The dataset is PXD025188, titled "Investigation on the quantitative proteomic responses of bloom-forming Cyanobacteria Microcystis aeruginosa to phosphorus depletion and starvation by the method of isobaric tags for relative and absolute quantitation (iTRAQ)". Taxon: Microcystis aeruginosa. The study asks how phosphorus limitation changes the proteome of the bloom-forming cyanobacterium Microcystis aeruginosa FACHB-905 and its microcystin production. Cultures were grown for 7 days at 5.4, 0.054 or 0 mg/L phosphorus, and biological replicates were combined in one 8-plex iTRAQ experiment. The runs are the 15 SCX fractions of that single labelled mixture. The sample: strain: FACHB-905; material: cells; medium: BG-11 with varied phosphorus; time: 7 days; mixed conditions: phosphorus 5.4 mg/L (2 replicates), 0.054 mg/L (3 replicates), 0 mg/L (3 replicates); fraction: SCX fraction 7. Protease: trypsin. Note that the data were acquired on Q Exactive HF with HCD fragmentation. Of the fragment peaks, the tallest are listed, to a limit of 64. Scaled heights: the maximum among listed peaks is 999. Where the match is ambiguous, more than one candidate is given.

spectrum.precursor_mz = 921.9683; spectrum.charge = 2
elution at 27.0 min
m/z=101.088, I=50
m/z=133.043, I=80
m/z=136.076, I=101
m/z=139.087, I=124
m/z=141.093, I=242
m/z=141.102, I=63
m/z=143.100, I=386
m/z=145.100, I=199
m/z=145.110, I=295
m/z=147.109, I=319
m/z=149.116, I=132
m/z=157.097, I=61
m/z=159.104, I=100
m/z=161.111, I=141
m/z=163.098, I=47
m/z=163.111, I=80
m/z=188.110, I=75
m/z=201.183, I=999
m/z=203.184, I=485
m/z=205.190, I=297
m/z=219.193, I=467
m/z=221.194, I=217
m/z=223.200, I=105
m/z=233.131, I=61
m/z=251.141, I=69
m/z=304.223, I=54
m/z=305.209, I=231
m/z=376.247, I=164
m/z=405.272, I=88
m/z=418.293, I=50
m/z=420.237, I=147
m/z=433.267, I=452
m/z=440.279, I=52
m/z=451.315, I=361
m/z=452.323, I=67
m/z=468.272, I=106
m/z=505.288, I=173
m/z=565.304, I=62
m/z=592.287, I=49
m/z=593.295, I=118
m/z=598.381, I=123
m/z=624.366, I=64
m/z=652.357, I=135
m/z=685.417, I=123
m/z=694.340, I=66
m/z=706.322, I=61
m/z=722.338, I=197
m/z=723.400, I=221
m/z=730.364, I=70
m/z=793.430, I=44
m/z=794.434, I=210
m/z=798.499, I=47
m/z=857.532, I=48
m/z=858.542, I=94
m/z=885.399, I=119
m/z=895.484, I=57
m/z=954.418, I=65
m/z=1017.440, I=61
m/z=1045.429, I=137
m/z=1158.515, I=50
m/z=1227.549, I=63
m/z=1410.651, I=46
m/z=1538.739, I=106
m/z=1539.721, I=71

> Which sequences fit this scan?
* [iTRAQ8plex]-QC[Carbamidomethyl]EYC[Carbamidomethyl]LSFK[iTRAQ8plex] (almost certain, 99%)

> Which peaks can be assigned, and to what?
451.32,y1
598.38,y2
685.42,y3
798.50,y4
1410.65,y8
433.27,b1
593.30,b2
722.34,b3
885.40,b4
1045.43,b5
1158.52,b6
405.27,a1
565.30,a2
694.34,a3
1017.44,a5
133.04,C(cam) immonium
136.08,Y immonium
305.21,intact tag